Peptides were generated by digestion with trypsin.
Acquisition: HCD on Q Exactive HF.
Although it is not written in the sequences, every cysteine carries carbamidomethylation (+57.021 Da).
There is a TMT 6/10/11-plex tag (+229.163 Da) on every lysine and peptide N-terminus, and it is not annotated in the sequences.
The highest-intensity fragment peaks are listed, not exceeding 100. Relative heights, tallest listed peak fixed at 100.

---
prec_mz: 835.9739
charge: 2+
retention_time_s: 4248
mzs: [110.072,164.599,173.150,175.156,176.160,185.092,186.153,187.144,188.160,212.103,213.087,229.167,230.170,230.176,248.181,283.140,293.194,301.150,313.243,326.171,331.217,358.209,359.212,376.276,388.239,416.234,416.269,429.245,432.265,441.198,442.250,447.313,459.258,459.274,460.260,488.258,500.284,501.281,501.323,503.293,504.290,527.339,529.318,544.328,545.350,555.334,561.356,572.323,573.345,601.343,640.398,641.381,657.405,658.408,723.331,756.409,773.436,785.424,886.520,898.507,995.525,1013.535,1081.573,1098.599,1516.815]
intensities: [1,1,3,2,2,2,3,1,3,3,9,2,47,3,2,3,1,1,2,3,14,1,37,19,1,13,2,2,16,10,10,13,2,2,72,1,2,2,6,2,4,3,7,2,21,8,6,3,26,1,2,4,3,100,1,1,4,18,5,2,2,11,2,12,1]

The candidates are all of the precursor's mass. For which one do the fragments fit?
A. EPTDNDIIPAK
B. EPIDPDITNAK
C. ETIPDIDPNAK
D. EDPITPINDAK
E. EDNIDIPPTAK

Option C. The number of matched b and y ions is 3 for A, 4 for B, 14 for C, 5 for D and 3 for E.

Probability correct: 99%
Assigned peaks: 185.092 [int(PD-CO)] | 212.103 [int(PN)] | 213.087 [int(PD)] | 230.170 [tag ion] | 283.140 [int(PNA)] | 326.171 [int(IPD)] | 331.217 [a1] | 359.212 [b1] | 376.276 [y1] | 432.265 [a2] | 441.198 [int(PDID)] | 442.250 [b2-H2O] | 447.313 [y2] | 460.260 [b2] | 501.281 [y7 2+] | 544.328 [y3-NH3] | 545.350 [a3] | 555.334 [b3-H2O] | 561.356 [y3] | 573.345 [b3] | 640.398 [y4-H2O] | 641.381 [y4-NH3] | 658.408 [y4] | 756.409 [y5-NH3] | 773.436 [y5] | 785.424 [b5] | 886.520 [y6] | 898.507 [b6] | 995.525 [b7-H2O] | 1013.535 [b7] | 1081.573 [y8-NH3] | 1098.599 [y8]